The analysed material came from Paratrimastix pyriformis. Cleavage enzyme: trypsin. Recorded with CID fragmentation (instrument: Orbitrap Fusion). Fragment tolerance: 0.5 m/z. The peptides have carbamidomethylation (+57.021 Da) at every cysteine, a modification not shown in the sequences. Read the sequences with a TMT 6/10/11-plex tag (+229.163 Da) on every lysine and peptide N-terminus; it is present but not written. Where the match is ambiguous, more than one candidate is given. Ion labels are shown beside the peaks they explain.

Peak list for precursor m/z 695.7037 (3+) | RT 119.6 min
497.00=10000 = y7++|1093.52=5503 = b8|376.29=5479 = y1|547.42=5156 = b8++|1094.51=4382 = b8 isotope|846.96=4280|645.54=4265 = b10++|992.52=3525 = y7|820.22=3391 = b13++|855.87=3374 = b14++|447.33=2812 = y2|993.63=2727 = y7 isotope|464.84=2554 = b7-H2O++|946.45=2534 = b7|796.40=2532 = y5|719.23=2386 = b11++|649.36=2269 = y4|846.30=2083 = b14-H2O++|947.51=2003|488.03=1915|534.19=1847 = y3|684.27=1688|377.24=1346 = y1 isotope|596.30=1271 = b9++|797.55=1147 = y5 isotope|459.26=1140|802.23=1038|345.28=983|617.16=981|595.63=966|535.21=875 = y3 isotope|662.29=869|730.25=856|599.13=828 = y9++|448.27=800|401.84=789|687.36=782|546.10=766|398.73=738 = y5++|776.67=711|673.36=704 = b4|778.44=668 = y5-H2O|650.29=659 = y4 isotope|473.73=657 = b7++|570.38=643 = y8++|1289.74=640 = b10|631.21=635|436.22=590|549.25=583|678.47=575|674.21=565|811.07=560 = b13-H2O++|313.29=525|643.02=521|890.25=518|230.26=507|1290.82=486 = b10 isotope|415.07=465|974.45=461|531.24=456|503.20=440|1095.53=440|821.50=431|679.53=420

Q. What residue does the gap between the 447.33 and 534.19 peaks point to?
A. The two peaks differ by 86.86; this matches serine (S), residue mass 87.03.

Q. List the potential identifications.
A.
#1 SQDIESGFPVFDSAK (99%)

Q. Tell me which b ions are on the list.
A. b4, b7, b8, b9, b10, b11, b13 and b14.

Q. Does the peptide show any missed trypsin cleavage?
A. No, none.